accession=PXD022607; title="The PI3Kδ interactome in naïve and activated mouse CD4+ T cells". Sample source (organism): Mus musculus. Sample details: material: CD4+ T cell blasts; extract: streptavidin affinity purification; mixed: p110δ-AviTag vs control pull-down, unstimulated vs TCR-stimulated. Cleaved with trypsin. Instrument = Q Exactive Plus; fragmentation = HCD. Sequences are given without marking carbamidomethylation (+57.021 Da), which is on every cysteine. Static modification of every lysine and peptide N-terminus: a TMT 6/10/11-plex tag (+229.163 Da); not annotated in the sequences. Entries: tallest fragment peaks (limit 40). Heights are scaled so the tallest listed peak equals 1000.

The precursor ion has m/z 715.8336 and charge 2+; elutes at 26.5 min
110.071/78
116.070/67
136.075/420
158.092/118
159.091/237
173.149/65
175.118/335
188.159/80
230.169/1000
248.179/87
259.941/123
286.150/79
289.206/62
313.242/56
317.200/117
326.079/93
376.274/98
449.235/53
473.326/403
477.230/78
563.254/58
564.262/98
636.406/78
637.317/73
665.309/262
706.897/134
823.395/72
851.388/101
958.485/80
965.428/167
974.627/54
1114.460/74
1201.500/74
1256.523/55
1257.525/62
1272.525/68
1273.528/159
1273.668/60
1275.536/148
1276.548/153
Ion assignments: y1 +R = 175.118; y8 = 1114.460; b1 +S = 317.200; b2 +C = 477.230; b3 +S = 564.262; b4 +T = 665.309; b5 +W = 851.388; b6 +N = 965.428; y1-NH3 = 158.092; y2-NH3 = 286.150; y4-NH3 = 563.254; a1 = 289.206; a2 = 449.235; a4 = 637.317; a5 = 823.395; imm Y = 136.075; imm W = 159.091; intact tag = 230.169
Sequence: SCSTWNYQR
Confidence in the match: very high
Chemical formula: C58[13C]4H92N17[15N]O19S
Monoisotopic mass: 1429.6611 Da
Matched intensity: 60%
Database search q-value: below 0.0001
Protein: WD repeat domain 36 (Wdr36, Q3TAQ9)
Location: 416-424